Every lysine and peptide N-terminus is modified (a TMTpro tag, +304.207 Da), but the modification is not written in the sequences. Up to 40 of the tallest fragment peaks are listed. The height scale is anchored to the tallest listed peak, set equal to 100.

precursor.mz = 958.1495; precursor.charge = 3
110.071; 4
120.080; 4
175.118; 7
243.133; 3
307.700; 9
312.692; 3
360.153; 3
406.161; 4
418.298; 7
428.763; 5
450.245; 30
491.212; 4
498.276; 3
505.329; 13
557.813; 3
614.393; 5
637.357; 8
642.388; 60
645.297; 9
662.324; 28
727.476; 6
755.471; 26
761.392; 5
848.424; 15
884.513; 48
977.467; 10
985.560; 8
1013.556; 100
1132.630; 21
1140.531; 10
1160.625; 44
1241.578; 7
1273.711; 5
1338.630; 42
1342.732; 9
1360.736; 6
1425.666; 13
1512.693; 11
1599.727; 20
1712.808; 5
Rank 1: LSHIEEFISSSPTYESVPDFQR
Reliability: very strong, 99%
Modifications: only the fixed ones | Calculated monoisotopic mass: 2871.4251 Da | Error: +0.5 ppm | Matched intensity: 97% | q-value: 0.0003 | Species: Mus musculus | Stretches of unproven order: P18-D19, F20-Q21
Assignments:
110.071: immonium H
120.080: immonium F
175.118: y1
243.133: int. IE
312.692: b3-H2O²⁺
360.153: int. PDF
406.161: int. EEF
418.298: b1
450.245: y3
491.212: int. PTYE
498.276: b6-H2O²⁺
505.329: b2
614.393: a3
637.357: b8²⁺
642.388: b3
645.297: y5-NH3
662.324: y5
727.476: a4
755.471: b4
761.392: y6
848.424: y7
884.513: b5
977.467: y8
985.560: a6
1013.556: b6
1132.630: a7
1140.531: y9
1160.625: b7
1241.578: y10
1273.711: b8
1338.630: y11
1342.732: b9-H2O
1360.736: b9
1425.666: y12
1512.693: y13
1599.727: y14
1712.808: y15

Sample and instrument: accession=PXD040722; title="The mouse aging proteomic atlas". The sample analysed here came from Mus musculus. The sample: strain: C57BL/6J; genotype: wild type; mixed in run: ages 6, 15, 24 and 30 months. The protease used was trypsin. The measurements were made on Orbitrap Fusion Lumos.